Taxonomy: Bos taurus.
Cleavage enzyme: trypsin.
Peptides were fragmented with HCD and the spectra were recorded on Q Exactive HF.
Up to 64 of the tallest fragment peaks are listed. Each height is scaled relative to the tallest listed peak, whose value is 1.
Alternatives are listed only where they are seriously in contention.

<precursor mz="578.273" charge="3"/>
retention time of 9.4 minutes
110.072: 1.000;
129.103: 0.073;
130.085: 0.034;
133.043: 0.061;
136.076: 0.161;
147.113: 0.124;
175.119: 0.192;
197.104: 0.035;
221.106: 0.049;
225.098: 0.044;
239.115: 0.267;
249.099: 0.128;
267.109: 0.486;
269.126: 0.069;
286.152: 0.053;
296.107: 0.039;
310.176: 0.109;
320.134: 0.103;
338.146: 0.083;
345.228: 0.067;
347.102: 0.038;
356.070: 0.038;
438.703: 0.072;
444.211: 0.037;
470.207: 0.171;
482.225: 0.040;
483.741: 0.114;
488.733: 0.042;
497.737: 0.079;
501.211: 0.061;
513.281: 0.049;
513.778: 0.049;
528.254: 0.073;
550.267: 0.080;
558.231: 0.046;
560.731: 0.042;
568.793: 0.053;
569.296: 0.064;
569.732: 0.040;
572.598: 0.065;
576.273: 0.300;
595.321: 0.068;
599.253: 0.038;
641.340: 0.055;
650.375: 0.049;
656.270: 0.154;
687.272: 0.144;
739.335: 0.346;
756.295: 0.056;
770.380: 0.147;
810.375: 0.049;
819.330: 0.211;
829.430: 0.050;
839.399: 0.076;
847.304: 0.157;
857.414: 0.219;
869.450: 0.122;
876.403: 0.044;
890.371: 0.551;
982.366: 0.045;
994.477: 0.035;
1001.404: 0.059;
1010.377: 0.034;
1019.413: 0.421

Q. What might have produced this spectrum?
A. NRQELESHYGQTDR
ID confidence: almost certain, 99%

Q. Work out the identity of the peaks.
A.
* 110.072 = imm(H)
* 136.076 = imm(Y)
* 175.119 = y1
* 438.703 = y7^2
* 482.225 = y8^2
* 488.733 = b8-H2O^2
* 497.737 = b8^2
* 528.254 = b4
* 572.598 = precursor-NH3^3
* 576.273 = y5
* 641.340 = b5
* 739.335 = y6
* 770.380 = b6
* 839.399 = b7-H2O
* 857.414 = b7
* 876.403 = y7
* 994.477 = b8
Probable co-eluting peptide: HEAYGEC[Carbamidomethyl]YK, 2+, precursor 578.74. Ions: y1 147.113, b2 267.109, y2 310.176, b3 338.146, y3 470.207, b4 501.211, b5 558.231, y4 599.253, y5 656.270, b6 687.272, b7 847.304, y7 890.371, y8 1019.413